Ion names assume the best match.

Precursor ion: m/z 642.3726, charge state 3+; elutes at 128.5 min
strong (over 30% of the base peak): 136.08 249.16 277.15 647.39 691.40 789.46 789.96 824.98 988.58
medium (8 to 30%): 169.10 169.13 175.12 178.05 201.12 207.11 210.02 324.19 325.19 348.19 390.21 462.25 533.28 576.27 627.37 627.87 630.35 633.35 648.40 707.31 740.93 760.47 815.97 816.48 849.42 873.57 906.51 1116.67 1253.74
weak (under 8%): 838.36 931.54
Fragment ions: 136.08 imm Y; 169.10 int AP; 175.12 y1; 249.16 a2; 277.15 b2; 324.19 y5++; 325.19 int APVG; 348.19 b3; 462.25 int PVGAH; 627.37 y10++; 627.87 y10++ iso1; 630.35 y5-NH3; 647.39 y5; 691.40 y12++; 740.93 y13++; 760.47 y6; 789.46 y14++; 789.96 y14++ iso1; 815.97 y15-H2O++; 816.48 y15-NH3++; 824.98 y15++; 906.51 y16++; 988.58 y8; 1116.67 y9; 1253.74 y10
Matches:
- IYAPVGAHKDLLPYLVR (firm, 99%)
Molecular formula: C92H145N23O22
Mass error: +1.3 ppm
Explained intensity: 82%
Backbone bonds with an ion: 11 of 16
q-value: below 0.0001
From protein: Bifunctional protein PutA (putA, Q9I5F6)
Residues: 467-483
Residues the ladder does not order: G6-A7, D10-L11, P13-V16

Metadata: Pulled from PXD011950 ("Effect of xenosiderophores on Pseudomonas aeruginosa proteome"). Species: Pseudomonas aeruginosa PAO1. Recorded for this sample: strain: PAO1; material: cell lysate; medium: iron-starvation medium. The proteins were cleaved with trypsin. The experiment used Q Exactive as its mass spectrometer.